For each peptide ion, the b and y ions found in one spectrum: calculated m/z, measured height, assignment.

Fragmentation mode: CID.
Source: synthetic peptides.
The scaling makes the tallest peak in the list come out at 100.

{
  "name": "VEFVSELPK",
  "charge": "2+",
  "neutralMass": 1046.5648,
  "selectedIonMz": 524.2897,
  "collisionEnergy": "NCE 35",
  "peakList": [[819.46,100,"y7"],[229.12,35,"b2"],[573.32,20,"y5"],[672.39,18,"y6"],[376.19,11,"b3"],[475.26,11,"b4"],[410.23,8,"y7++"],[804.41,8,"b7"],[244.17,7,"y2"],[357.25,5,"y3"],[486.29,5,"y4"],[691.33,3,"b6"],[948.50,3,"y8"],[474.76,2,"y8++"],[901.47,1,"b8"]]
}

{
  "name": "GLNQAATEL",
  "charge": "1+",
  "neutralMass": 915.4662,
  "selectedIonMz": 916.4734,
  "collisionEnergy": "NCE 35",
  "peakList": [[785.38,100,"b8"],[656.34,27,"b7"],[555.29,24,"b6"],[484.25,14,"b5"],[746.37,7,"y7"],[632.33,5,"y6"],[413.21,3,"b4"],[504.27,3,"y5"],[285.16,1,"b3"]]
}

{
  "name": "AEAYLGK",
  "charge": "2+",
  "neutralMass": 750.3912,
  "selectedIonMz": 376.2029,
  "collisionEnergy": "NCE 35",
  "peakList": [[551.32,100,"y5"],[201.09,42,"b2"],[480.28,11,"y4"],[272.12,6,"b3"],[317.22,5,"y3"],[680.36,4,"y6"],[204.13,3,"y2"],[340.68,2,"y6++"],[435.19,2,"b4"],[548.27,2,"b5"]]
}

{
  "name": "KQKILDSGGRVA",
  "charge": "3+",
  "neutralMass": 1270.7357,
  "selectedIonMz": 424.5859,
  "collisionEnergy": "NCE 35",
  "peakList": [[546.30,100,"y6"],[459.27,57,"y5"],[661.33,41,"y7"],[572.33,39,"y11++"],[363.73,31,"b6++"],[508.30,22,"y10++"],[402.25,18,"y4"],[407.25,16,"b7++"],[273.65,10,"y6++"],[498.34,8,"b4"],[306.22,6,"b5++"],[385.26,6,"b3"],[611.42,6,"b5"],[774.41,6,"y8"],[726.45,4,"b6"],[887.49,4,"y9"],[257.16,2,"b2"]]
}

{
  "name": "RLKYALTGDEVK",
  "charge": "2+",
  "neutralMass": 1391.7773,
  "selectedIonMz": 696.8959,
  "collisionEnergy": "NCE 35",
  "peakList": [[1147.61,100,"b10"],[1018.57,93,"b9"],[1246.68,61,"b11"],[632.39,59,"b5"],[574.31,48,"b10++"],[623.84,44,"b11++"],[648.32,35,"y6"],[745.47,35,"b6"],[246.18,26,"y2"],[509.79,25,"b9++"],[547.27,23,"y5"],[375.22,17,"y3"],[761.40,15,"y7"],[832.44,14,"y8"],[846.52,14,"b7"],[398.29,12,"b3"],[561.35,11,"b4"],[995.50,11,"y9"],[903.54,8,"b8"],[1236.68,8,"y11"],[270.19,6,"b2"],[490.25,6,"y4"],[618.85,6,"y11++"],[452.27,4,"b8++"],[562.30,4,"y10++"],[1123.60,4,"y10"],[373.24,3,"b6++"],[381.21,3,"y7++"],[498.26,3,"y9++"],[416.72,2,"y8++"],[423.76,2,"b7++"]]
}

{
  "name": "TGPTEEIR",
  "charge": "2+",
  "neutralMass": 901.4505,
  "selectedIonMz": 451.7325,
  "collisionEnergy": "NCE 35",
  "peakList": [[372.70,100,"y6++"],[288.20,6,"y2"],[401.21,6,"y7++"],[744.39,6,"y6"],[417.25,4,"y3"],[546.29,4,"y4"],[647.34,3,"y5"],[159.08,2,"b2"],[175.12,2,"y1"],[615.26,2,"b6"],[801.41,2,"y7"],[728.35,1,"b7"]]
}

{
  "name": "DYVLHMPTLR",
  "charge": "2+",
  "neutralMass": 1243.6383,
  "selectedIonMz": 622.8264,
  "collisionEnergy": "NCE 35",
  "peakList": [[754.40,100,"y6"],[486.30,67,"y4"],[378.17,62,"b3"],[565.31,48,"y9++"],[617.34,48,"y5"],[867.49,45,"y7"],[759.35,35,"b6"],[279.10,29,"b2"],[434.25,27,"y7++"],[483.78,23,"y8++"],[491.25,8,"b4"],[628.31,8,"b5"],[966.56,6,"y8"],[1070.53,4,"b9"],[380.18,2,"b6++"],[535.77,2,"b9++"],[856.40,2,"b7"],[389.25,1,"y3"],[957.45,1,"b8"]]
}